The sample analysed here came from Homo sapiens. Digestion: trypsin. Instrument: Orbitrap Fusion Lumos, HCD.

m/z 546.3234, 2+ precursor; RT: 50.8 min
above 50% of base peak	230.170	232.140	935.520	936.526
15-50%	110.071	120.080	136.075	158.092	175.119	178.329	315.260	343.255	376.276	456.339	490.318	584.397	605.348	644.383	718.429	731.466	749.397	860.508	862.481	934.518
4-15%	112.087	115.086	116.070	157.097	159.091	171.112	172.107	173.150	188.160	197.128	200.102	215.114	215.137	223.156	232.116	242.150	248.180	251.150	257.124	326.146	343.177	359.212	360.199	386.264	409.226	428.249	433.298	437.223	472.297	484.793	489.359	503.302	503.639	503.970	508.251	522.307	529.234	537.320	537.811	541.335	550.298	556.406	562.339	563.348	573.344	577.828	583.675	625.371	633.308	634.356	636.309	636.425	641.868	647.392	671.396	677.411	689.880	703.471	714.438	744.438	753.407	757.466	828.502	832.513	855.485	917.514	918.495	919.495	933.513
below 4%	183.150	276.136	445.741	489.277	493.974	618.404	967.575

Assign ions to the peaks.
y1 175.119
y2 232.140
y4 508.251
y5 636.309
y6 749.397
b1 343.255
b2 456.339
b3 584.397
b4 731.466
b5 860.508
y1-17 158.092
y2-17 215.114
b4-17 714.438
a1 315.260
a3 556.406
a4 703.471
a5 832.513
precursor-18^2 537.320
precursor-17^2 537.811
immonium R-17 112.087
immonium F 120.080
cleaved tag 230.170

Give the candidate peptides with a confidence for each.
[+229.1629]-LLQFEGR (99%)